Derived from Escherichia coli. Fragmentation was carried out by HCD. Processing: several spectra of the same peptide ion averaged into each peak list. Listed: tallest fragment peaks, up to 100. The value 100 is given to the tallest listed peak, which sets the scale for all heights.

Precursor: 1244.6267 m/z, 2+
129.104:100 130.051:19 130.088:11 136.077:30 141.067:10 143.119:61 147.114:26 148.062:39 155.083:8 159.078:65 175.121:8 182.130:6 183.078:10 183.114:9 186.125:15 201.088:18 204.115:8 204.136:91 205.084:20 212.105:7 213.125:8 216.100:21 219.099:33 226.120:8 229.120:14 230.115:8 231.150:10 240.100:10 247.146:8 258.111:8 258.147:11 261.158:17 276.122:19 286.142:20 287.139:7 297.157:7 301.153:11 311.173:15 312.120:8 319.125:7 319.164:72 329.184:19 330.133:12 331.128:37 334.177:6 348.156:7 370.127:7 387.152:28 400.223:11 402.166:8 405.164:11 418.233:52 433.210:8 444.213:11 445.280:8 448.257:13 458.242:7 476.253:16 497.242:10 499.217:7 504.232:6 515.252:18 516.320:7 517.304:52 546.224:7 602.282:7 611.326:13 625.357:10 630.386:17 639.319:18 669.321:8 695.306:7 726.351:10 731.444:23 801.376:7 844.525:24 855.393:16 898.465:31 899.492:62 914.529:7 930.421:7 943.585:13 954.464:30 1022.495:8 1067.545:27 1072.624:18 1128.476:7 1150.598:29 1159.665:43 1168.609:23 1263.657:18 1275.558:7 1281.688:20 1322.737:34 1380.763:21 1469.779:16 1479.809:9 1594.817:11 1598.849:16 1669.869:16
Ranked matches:
1) VMNM(ox)QAKAEFYSEVLTIVVDGK (0.85)
2) VM(ox)NMQAKAEFYSEVLTIVVDGK (0.10)
The fragments leave the site open.
Chemical formula: C110H178N26O35S2; Theoretical neutral mass: 2487.2389 Da; Bond coverage: 16 of 21; Source protein: Large ribosomal subunit protein bL25 (rplY, P68919); Position in protein: 47-68; Residues the ladder does not order: V1-A6
Ions assigned for the leading candidate: y1-18 at 129.104 | y2 at 204.136 | y3 at 319.164 | y16^2 at 899.492 | y4 at 418.233 | y5 at 517.304 | y11 at 1159.665 | y12 at 1322.737 | imm Y at 136.077 | y1 at 147.114 | y8 at 844.525 | y7 at 731.444 | int KAE at 329.184 | y10 at 1072.624 | y6 at 630.386 | y14 at 1598.849 | int KAEF at 476.253 | y13 at 1469.779 | y15 at 1669.869 | int KAE-18 at 311.173 | y2-18 at 186.125 | y9 at 943.585 | y1-17 at 130.088 | y4-18 at 400.223 | y3-18 at 301.153 | b7-18 at 801.376 | int AEF at 348.156